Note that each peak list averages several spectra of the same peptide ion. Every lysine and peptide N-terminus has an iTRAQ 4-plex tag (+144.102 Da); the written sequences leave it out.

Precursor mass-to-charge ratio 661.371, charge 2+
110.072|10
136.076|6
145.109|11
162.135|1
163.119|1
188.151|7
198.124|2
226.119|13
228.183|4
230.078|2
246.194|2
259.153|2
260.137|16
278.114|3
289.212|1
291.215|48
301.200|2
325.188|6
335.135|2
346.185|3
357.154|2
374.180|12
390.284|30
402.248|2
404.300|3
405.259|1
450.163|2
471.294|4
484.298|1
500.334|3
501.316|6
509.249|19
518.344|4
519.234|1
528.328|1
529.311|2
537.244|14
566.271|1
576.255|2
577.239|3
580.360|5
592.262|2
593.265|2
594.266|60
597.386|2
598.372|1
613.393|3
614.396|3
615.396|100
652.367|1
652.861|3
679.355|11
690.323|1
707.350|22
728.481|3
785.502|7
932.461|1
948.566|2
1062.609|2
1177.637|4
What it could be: {"DNYGIPQVK": 0.99}
Modified residues: only the fixed ones | Formula: C54[13C]6H96N14[15N]2O17 | Theoretical neutral mass: 1320.7281 Da | Matched intensity: 86% | Bond coverage: 8 of 8 | Order not fixed by the main ion series: none
Fragment ions: y4 at 615.396, b4 at 594.266, y1 at 291.215, y2 at 390.284, b5 at 707.350, a3 at 509.249, b1 at 260.137, b3 at 537.244, int(PQ) at 226.119, b2 at 374.180, a5 at 679.355, tag ion at 145.109, y6 at 785.502, Imm-Y at 136.076, y3-NH3 at 501.316, int(PQV) at 325.188, y3 at 518.344, a2 at 346.185, y5 at 728.481, b4-NH3 at 577.239, int(NY) at 278.114, y3-H2O at 500.334, precursor-NH3++ at 652.861, y7 at 948.566, y8 at 1062.609, y4-H2O at 597.386, int(PQ-CO) at 198.124, int(NYG) at 335.135, b4-H2O at 576.255, b2-NH3 at 357.154, precursor-H2O++ at 652.367, b7 at 932.461, a4 at 566.271, b3-H2O at 519.234, y4-NH3 at 598.372, b5-NH3 at 690.323

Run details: Organism: Plasmodium falciparum. Dissociation method: HCD.